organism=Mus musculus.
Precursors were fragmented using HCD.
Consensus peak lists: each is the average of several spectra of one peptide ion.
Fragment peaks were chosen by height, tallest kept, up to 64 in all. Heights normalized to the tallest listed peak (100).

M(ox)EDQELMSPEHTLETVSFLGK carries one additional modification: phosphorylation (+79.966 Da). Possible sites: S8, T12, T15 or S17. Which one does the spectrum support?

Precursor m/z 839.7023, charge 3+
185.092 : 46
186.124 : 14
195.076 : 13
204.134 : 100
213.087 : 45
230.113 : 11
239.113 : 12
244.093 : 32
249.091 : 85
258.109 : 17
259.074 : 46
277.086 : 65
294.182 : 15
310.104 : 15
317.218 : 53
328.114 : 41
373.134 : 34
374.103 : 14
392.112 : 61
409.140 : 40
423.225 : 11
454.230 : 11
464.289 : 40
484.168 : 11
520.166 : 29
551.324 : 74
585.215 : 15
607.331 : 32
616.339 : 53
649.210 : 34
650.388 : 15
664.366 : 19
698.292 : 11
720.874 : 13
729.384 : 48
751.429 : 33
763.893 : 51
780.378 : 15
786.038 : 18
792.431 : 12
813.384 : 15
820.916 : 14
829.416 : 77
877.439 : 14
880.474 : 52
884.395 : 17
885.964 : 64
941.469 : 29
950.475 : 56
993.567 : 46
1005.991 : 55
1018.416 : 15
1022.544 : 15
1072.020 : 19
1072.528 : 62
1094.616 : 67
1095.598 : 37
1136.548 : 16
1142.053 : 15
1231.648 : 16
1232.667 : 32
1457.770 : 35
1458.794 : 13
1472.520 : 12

Localized to S8: M(ox)EDQELMS(ph)PEHTLETVSFLGK. Compatible with y_11^2+ at 616.339, y_13^2+ at 729.384 and y_10 at 1094.616: S8. Not compatible: T12. The ion evidence from y_11^2+ at 616.339, y_8 at 880.474 and y_10 at 1094.616 matches a modified S8 and not a modification on T15. The observation of y_5 at 551.324, y_11^2+ at 616.339 and y_10 at 1094.616 is consistent with S8 and inconsistent with S17.

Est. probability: 99%
Fragment annotation: y_2 at 204.134 | a_2 at 249.091 | y_15-H3PO4^2+ at 829.416 | y_5 at 551.324 | y_10 at 1094.616 | b_2 at 277.086 | y_16-H3PO4^2+ at 885.964 | b_3 at 392.112 | y_17-H3PO4^2+ at 950.475 | y_3 at 317.218 | y_11^2+ at 616.339 | y_8 at 880.474 | y_14-H3PO4^2+ at 763.893 | y_13^2+ at 729.384 | b_2-H2O at 259.074 | y_9 at 993.567 | b_2-CH4SO at 213.087 | b_3-CH4SO at 328.114 | y_4 at 464.289 | y_13 at 1457.770 | b_5 at 649.210 | internal EDQ at 373.134 | y_7 at 751.429 | internal DQ at 244.093 | y_11-H2O^2+ at 607.331 | b_4 at 520.166 | y_19-H3PO4^2+ at 1072.020 | internal QE at 258.109 | y_20-H3PO4^2+ at 1136.548 | y_11 at 1231.648 | y_6 at 650.388 | b_5-CH4SO at 585.215 | b_17-H2O^2+ at 1018.416 | y_2-H2O at 186.124 | b_3-H2O at 374.103 | y_13 M+1 at 1458.794 | y_13-NH3^2+ at 720.874 | internal HT at 239.113 | internal QE-CO at 230.113 | b_6-CH4SO at 698.292